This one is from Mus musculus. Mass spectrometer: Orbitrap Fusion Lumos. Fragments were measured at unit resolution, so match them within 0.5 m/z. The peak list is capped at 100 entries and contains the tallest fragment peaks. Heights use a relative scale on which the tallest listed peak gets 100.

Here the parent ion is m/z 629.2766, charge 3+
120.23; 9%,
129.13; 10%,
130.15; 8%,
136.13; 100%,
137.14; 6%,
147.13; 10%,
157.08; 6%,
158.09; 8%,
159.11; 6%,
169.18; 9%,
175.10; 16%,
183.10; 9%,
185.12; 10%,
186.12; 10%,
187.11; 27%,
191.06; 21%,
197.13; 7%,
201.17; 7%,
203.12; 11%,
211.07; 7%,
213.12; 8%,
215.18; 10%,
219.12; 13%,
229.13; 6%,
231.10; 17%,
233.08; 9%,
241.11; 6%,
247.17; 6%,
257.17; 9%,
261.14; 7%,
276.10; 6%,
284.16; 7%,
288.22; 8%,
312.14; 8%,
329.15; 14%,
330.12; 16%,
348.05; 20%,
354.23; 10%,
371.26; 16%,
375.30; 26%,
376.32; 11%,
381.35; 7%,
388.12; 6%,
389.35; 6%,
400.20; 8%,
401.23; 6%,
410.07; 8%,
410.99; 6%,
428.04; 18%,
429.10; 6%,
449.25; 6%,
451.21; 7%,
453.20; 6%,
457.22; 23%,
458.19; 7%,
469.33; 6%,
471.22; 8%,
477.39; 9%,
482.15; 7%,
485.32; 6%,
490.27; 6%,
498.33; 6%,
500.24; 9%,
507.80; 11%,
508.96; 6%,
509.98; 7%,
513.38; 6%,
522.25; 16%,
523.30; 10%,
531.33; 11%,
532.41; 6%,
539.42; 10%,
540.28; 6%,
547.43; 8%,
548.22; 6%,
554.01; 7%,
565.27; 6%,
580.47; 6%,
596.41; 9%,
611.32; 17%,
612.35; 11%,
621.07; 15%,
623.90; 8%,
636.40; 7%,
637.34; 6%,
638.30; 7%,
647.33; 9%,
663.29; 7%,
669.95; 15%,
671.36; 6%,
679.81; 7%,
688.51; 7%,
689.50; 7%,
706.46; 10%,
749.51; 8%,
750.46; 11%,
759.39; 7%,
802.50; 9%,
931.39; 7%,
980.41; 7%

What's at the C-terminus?
R (arginine).

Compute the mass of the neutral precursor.
Subtract 1.00728 from the m/z and multiply the result by 3: 1884.808 Da.

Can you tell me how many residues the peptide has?
16 residues in total.

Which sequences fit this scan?
AFTEVFLDDSHS(ph)PANR (95%)

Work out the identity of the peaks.
120.23 immonium F
136.13 y2-H2O++
175.10 y1+
191.06 a2+
219.12 b2+
449.25 b4+
457.22 y4+
458.19 y4+ M+1
482.15 y8++
547.43 y10-H3PO4++
596.41 y10++
621.07 y11-H3PO4++
663.29 y6-H3PO4+
669.95 y11++
706.46 b12-H2O++
750.46 b14-H3PO4++ or y7-H3PO4+
980.41 y9-H3PO4+

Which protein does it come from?
Autophagy-related protein 2 homolog B (Atg2b, Q80XK6), residues 723 to 738.